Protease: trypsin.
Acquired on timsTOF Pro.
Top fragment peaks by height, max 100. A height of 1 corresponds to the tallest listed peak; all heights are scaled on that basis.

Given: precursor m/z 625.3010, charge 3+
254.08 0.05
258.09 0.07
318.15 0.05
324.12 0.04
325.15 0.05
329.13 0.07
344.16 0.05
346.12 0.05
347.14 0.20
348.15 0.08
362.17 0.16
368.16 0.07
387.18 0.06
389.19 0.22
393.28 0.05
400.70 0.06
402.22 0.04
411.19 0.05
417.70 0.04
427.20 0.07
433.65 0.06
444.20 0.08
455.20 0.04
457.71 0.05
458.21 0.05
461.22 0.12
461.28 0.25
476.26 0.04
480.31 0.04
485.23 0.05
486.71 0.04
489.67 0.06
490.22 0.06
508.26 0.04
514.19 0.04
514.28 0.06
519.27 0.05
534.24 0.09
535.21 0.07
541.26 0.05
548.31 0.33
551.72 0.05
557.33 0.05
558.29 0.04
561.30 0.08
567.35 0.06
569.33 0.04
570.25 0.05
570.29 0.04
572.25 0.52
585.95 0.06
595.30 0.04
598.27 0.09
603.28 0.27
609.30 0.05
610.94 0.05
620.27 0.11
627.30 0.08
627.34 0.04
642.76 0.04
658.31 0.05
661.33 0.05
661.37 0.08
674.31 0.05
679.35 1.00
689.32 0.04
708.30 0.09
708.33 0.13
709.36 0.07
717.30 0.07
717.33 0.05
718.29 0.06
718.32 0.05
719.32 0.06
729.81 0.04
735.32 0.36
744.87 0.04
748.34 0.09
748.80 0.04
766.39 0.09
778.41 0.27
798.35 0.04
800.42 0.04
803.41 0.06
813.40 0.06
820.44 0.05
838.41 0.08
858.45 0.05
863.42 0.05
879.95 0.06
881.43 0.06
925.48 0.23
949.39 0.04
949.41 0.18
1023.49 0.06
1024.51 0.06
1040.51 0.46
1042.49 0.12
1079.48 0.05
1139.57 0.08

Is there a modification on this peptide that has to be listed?
Yes - propionamide on C1.

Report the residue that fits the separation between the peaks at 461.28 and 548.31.
The interval measures 87.03 and matches serine (S), residue mass 87.03.

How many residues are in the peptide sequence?
The peptide has 16 residues.

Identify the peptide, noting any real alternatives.
#1 C[+71.0371]TAPQYVDFVMSSVQK | confident

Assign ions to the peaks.
461.28 [y4]; 548.31 [y5]; 679.35 [y6]; 778.41 [y7]; 925.48 [y8]; 1040.51 [y9]; 1139.57 [y10]; 570.29 [y10^2]; 347.14 [b3]; 444.20 [b4]; 572.25 [b5]; 735.32 [b6]; 949.41 [b8]; 661.33 [y6-H2O]; 1023.49 [y9-NH3]; 258.09 [b2-H2O]; 329.13 [b3-H2O]; 717.30 [b6-H2O]; 718.29 [b6-NH3]; 362.17 [internal-VDF]; 603.28 [internal-PQYVD]

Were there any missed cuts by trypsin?
No missed sites.